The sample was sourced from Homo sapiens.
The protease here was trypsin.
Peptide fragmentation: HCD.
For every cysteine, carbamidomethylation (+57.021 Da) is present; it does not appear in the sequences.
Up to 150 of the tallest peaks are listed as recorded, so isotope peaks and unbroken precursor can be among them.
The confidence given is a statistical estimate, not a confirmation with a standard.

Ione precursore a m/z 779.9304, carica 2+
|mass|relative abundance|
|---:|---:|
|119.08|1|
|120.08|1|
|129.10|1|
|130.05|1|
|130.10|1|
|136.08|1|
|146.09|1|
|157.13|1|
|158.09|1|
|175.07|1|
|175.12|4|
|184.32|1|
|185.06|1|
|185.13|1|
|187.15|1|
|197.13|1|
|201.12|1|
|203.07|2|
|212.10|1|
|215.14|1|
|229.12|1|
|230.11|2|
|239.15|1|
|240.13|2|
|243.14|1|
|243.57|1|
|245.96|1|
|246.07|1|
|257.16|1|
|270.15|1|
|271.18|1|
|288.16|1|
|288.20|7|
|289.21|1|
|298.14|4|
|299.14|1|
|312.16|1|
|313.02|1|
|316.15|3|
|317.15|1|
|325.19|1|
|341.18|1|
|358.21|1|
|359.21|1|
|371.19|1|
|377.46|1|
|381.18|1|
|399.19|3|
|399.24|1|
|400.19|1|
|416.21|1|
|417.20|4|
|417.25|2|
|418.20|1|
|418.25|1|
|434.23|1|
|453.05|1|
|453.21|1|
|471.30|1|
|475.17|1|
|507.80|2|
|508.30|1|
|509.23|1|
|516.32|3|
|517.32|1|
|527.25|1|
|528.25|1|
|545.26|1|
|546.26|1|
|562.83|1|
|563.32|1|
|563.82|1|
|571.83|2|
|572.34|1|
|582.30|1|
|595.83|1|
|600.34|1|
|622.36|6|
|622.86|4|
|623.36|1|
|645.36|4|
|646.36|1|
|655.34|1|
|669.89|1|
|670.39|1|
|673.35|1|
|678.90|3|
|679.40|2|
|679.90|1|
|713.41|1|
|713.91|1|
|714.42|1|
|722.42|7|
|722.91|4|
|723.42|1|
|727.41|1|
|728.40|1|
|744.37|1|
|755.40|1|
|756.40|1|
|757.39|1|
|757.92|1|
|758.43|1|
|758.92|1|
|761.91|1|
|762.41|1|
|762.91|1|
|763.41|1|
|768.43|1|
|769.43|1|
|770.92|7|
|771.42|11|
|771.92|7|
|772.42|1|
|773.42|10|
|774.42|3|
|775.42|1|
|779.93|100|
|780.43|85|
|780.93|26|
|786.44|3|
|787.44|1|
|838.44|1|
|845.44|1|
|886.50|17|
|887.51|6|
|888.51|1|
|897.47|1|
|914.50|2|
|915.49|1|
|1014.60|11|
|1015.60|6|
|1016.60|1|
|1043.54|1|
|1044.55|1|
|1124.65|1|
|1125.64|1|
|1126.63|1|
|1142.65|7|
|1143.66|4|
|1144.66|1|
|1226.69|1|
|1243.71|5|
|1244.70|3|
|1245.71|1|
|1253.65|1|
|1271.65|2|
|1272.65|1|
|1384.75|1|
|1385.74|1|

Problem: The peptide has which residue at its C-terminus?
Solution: Arginine, R.

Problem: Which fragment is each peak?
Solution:
ion	m/z
y1 +R	175.12
y2 +I	288.20
y3 +E	417.25
y4 +V	516.32
y5 +E	645.36
y6 +Q	773.42
y7 +L	886.50
y8 +K	1014.60
y8^2+	507.80
y9 +Q	1142.65
y9^2+	571.83
y10 +T	1243.71
y10^2+	622.36
y11^2+ +L	678.90
y12^2+ +S	722.42
b2 +DS	203.07
b3 +L	316.15
b4 +T	417.20
b5 +Q	545.26
b6 +K	673.35
b7 +L	786.44
b8 +Q	914.50
b9 +E	1043.54
b11 +VE	1271.65
b12 +I	1384.75
y1-NH3	158.09
y2-NH3	271.18
y3-H2O	399.24
y9-H2O	1124.65
y9-NH3	1125.64
y9-H2O^2+	562.83
y9-NH3^2+	563.32
y10-NH3	1226.69
y11-H2O^2+	669.89
y11-NH3^2+	670.39
y12-H2O^2+	713.41
b2-H2O	185.06
b3-H2O	298.14
b4-H2O	399.19
b5-H2O	527.25
b6-H2O	655.34
b7-H2O	768.43
b8-NH3	897.47
b11-H2O	1253.65
a2	175.07
a3	288.16
precursor-H2O^2+	770.92
precursor-NH3^2+	771.42
precursor^2+	779.93
int. LT-CO	187.15
int. LT-H2O	197.13
int. SL	201.12
int. TQ-H2O	212.10
int. LT	215.14
int. EV	229.12
int. TQ	230.11
int. EI	243.14
int. QK	257.16
int. TQK	358.21
int. LQE	371.19
int. LTQK	471.30
y2 isotope	289.21
b3-H2O isotope	299.14
b3 isotope	317.15
int. TQK isotope	359.21
b4-H2O isotope	400.19
b4 isotope	418.20
y3 isotope	418.25
y8^2+ isotope	508.30
y4 isotope	517.32
b5 isotope	546.26
y9-NH3^2+ isotope	563.82
y9^2+ isotope	572.34
y10^2+ isotope	622.86
y10^2+ 2nd isotope	623.36
y5 isotope	646.36
y11^2+ isotope	679.40
y11^2+ 2nd isotope	679.90
y12-H2O^2+ isotope	713.91
y12-H2O^2+ 2nd isotope	714.42
y12^2+ isotope	722.91
y12^2+ 2nd isotope	723.42
precursor-NH3^2+ isotope	771.92
precursor-NH3^2+ 2nd isotope	772.42
y6 isotope	774.42
precursor^2+ isotope	780.43
precursor^2+ 2nd isotope	780.93
b7 isotope	787.44
y7 isotope	887.51
y7 2nd isotope	888.51
y8 isotope	1015.60
y8 2nd isotope	1016.60
b9 isotope	1044.55
y9 isotope	1143.66
y9 2nd isotope	1144.66
y10 isotope	1244.70
y10 2nd isotope	1245.71
b11 isotope	1272.65
b12 isotope	1385.74

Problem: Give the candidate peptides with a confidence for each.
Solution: DSLTQKLQEVEIR
Probability: 0.99
Alternative assignments: none close